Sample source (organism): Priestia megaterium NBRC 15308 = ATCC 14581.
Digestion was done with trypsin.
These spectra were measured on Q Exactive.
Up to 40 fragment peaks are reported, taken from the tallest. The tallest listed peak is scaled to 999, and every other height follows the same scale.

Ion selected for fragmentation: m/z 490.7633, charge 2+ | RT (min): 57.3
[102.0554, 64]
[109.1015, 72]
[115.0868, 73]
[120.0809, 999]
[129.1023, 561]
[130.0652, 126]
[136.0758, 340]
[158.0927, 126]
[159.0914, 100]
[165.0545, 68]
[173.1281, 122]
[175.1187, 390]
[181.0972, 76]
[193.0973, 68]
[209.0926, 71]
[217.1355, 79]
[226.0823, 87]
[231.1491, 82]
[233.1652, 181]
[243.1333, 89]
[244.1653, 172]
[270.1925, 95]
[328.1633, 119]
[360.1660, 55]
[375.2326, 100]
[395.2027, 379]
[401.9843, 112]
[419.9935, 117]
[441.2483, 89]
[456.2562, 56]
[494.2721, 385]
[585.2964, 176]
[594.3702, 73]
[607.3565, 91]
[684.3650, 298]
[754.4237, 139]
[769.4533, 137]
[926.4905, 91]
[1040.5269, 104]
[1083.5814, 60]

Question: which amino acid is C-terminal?
The residue is arginine (R).

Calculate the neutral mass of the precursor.
979.512 Da; that is (m/z − 1.00728) times 2.

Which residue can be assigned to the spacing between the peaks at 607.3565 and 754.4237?
The gap amounts to 147.0672; the matching residue is phenylalanine (F) at residue mass 147.0684.

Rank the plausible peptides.
EPFLVGYR (99%)

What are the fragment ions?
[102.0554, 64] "a1"
[109.1015, 72] "?"
[115.0868, 73] "?"
[120.0809, 999] "immonium F"
[129.1023, 561] "?"
[130.0652, 126] "?"
[136.0758, 340] "immonium Y"
[158.0927, 126] "y1-NH3"
[159.0914, 100] "?"
[165.0545, 68] "?"
[173.1281, 122] "?"
[175.1187, 390] "y1"
[181.0972, 76] "?"
[193.0973, 68] "?"
[209.0926, 71] "b2-H2O"
[217.1355, 79] "?"
[226.0823, 87] "?"
[231.1491, 82] "?"
[233.1652, 181] "?"
[243.1333, 89] "?"
[244.1653, 172] "?"
[270.1925, 95] "?"
[328.1633, 119] "?"
[360.1660, 55] "?"
[375.2326, 100] "?"
[395.2027, 379] "y3"
[401.9843, 112] "?"
[419.9935, 117] "?"
[441.2483, 89] "?"
[456.2562, 56] "?"
[494.2721, 385] "y4"
[585.2964, 176] "?"
[594.3702, 73] "?"
[607.3565, 91] "y5"
[684.3650, 298] "?"
[754.4237, 139] "y6"
[769.4533, 137] "?"
[926.4905, 91] "?"
[1040.5269, 104] "?"
[1083.5814, 60] "?"

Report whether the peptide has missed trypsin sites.
No site was missed.

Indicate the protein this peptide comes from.
Flavin oxidoreductase / NADH oxidase family protein (BG04_863, A0A0B6AAW6), residues 222 to 229.

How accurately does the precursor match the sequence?
Using the theoretical m/z of 490.7636, one obtains an error of -0.7 ppm.

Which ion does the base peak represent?
The ion immonium F gives the peak at m/z 120.0809; it corresponds to the immonium ion of phenylalanine.